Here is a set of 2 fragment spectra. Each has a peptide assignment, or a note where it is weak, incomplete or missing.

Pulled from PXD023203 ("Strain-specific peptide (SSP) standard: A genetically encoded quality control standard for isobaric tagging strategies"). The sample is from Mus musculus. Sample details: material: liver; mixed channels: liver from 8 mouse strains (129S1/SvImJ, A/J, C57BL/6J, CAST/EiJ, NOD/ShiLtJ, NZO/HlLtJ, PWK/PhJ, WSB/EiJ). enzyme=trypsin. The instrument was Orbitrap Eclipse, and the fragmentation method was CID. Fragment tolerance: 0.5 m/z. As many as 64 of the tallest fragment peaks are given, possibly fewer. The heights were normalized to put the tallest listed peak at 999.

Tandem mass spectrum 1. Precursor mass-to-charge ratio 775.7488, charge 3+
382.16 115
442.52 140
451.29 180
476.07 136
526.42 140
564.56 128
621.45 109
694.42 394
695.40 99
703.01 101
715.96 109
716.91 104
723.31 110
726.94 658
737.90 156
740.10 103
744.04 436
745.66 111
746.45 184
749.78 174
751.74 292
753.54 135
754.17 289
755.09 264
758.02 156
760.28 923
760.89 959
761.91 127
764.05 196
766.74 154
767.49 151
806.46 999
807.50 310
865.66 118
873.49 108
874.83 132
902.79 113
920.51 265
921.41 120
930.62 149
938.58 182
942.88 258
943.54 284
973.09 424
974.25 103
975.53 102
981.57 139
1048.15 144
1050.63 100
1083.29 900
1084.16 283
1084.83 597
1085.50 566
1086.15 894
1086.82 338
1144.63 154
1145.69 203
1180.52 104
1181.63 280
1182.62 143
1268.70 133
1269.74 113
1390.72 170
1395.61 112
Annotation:
y1 +K(+304.21): 451.29
y4 +PET(+27.99): 806.46
y5 +N: 920.51
y7 +SH: 1144.63
y15²⁺: 975.53
b9: 1181.63
b10 +S: 1268.70
b12²⁺ +HN: 760.89
b14²⁺ +PE: 873.49
b11-H2O²⁺: 694.42
y4 13C: 807.50
y5 13C: 921.41
b9 13C: 1182.62
b10 13C: 1269.74
Candidates, best first:
* (+304.21)-ASGNYATVISHNPET(+27.99)K(+304.21) (confidence 40%)

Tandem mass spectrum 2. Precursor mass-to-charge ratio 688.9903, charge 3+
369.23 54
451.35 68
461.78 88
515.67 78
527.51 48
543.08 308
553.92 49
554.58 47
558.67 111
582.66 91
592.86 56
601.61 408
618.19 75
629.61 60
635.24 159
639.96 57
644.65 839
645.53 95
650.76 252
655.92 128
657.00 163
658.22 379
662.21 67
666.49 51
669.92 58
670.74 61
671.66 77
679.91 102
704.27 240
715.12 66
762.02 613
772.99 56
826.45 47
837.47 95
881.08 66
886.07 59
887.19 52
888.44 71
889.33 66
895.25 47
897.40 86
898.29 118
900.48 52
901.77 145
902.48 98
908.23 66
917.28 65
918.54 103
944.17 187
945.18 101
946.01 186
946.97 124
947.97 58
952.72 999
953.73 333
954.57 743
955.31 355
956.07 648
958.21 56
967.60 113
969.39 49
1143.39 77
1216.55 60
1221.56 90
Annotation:
y4: 543.08
y5 +D: 658.22
y9: 958.21
y12 +GGA: 1143.39
b1²⁺ +(+304.21)-K(+304.21): 369.23
b3²⁺ +GQ: 461.78
b6²⁺ +GGA: 554.58
b7²⁺ +G: 582.66
b10²⁺ +AGD: 704.27
b11²⁺ +D: 762.02
b12²⁺ +E: 826.45
b14²⁺ +EE: 955.31
Candidates, best first:
* (+304.21)-K(+304.21)GQGGAGAGDDEEED + a sodium ion in place of a proton (+21.982 Da) (site open) (confidence 90%)
Protein: Small ribosomal subunit protein uS4 (Rps9, Q6ZWN5)